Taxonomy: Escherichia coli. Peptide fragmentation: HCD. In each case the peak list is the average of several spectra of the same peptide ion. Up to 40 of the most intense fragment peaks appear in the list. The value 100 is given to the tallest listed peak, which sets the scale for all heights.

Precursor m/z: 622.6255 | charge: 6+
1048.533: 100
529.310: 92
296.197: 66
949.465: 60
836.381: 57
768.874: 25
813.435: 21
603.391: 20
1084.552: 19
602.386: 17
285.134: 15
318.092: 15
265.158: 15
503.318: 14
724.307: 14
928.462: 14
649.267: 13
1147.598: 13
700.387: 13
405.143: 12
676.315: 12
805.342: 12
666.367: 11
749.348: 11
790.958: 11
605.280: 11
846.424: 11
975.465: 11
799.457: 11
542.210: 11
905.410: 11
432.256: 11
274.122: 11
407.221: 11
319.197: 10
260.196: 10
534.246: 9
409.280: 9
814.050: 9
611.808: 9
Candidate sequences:
#1 MIMTGDAQAC[Carbamidomethyl]LVGGVEHMGHVPMSHGVDFHPGLSR, very likely, 90%
Elemental formula: C158H248N48O47S5; Calculated monoisotopic mass: 3729.7095 Da; Share of listed intensity explained: 32%; Backbone bonds with an ion: 10 of 34; From protein: 3-ketoacyl-CoA thiolase FadA (fadA, P21151); Position in protein: 104-138; Taxon: Escherichia coli; Residues whose order the peaks leave open: M1-G5, A7-V12, G13-V21, P22-H25, G26-V27, G32-R35
Assigned peaks: 432.256 [y(4)]; 529.310 [y(5)]; 265.158 [y(5)++]; 666.367 [y(6)]; 813.435 [y(7)]; 407.221 [y(7)++]; 928.462 [y(8)]; 1084.552 [y(10)]; 768.874 [y(14)++]; 814.050 [y(23)+++]; 534.246 [b(5)]; 649.267 [b(6)]; 405.143 [int(MTGD)]